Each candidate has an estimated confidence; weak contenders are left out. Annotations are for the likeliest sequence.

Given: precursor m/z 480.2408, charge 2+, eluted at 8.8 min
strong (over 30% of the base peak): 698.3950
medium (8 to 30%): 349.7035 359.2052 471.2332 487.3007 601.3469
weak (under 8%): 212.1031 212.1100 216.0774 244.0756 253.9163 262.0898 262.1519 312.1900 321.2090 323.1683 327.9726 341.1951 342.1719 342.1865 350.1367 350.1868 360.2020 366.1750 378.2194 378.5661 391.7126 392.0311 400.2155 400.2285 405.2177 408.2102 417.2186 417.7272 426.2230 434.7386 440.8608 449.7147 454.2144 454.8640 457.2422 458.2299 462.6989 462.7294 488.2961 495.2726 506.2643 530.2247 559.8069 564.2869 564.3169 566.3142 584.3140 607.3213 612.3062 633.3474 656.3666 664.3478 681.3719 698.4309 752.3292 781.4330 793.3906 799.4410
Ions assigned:
y2 262.1519
y3 359.2052
y4 487.3007
y5 601.3469
y6 698.3950
y6(2+) 349.7035
y7 799.4410
y7(2+) 400.2285
b2 262.0898
y3-H2O 341.1951
y3-NH3 342.1719
y5-NH3 584.3140
y6-NH3 681.3719
y7-H2O 781.4330
y7-NH3(2+) 391.7126
b2-H2O 244.0756
parent-H2O(2+) 471.2332
internal PN 212.1031
Best match: C(cam)TPNKPSR, almost certain
Modifications: carbamidomethylation on C1
Elemental formula: C38H66N14O13S
Calculated monoisotopic mass: 958.4654 Da
Matched intensity: 67%
Cleavages seen: 6 of 7
Source protein: Sarcoplasmic/endoplasmic reticulum calcium ATPase 2 (ATP2A2, P16615)
Residues: 498-505
Termini: one end was not made by the enzyme
Residues whose order the peaks leave open: S7-R8

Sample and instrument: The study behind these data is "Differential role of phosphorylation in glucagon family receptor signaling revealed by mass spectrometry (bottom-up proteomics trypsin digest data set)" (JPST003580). Organism of origin: Homo sapiens. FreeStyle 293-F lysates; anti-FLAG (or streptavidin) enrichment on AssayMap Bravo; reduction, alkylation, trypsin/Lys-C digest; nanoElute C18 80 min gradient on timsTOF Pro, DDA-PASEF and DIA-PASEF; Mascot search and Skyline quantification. Experimental condition: strain: FreeStyle 293-F; material: cells; treatment: vehicle (DMSO); time: 10 min. Proteolysis: trypsin.